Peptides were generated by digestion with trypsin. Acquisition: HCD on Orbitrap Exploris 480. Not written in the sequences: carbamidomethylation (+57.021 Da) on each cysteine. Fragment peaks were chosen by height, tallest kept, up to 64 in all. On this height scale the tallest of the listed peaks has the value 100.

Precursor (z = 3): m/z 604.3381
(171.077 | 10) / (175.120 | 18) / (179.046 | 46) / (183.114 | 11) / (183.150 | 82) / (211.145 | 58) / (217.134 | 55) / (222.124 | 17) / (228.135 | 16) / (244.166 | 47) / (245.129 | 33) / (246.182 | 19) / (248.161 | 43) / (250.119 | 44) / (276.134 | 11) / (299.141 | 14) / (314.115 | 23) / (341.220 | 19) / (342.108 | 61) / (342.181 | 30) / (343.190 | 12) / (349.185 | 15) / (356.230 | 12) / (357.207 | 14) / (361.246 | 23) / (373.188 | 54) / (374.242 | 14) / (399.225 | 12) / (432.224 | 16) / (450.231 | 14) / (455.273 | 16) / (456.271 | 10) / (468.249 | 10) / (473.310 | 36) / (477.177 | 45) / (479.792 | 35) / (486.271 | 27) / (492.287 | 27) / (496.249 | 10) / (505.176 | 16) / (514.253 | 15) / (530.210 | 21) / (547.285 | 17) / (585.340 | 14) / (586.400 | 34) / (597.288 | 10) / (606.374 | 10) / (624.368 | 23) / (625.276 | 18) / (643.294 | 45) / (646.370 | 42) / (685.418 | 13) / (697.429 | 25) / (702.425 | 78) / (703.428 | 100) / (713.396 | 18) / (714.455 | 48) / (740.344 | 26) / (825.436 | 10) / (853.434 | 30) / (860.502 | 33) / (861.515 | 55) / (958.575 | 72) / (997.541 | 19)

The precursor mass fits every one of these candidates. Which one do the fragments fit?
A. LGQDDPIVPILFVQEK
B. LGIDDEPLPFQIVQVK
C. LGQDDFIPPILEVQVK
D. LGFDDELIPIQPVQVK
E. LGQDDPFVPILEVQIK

B

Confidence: 99%
What each peak is:
- 958.575: y8
- 861.515: y7
- 373.188: internal PFQ
- 714.455: y6
- 643.294: b6
- 473.310: y4
- 479.792: y8++
- 586.400: y5
- 853.434: b8
- 486.271: internal LPFQ
- 740.344: b7
- 697.429: y6-NH3
- 341.220: internal QIV
- 246.182: y2
- 514.253: b5
- 585.340: internal PFQIV
- 374.242: y3
- 399.225: b4
- 356.230: y3-H2O
- 825.436: a8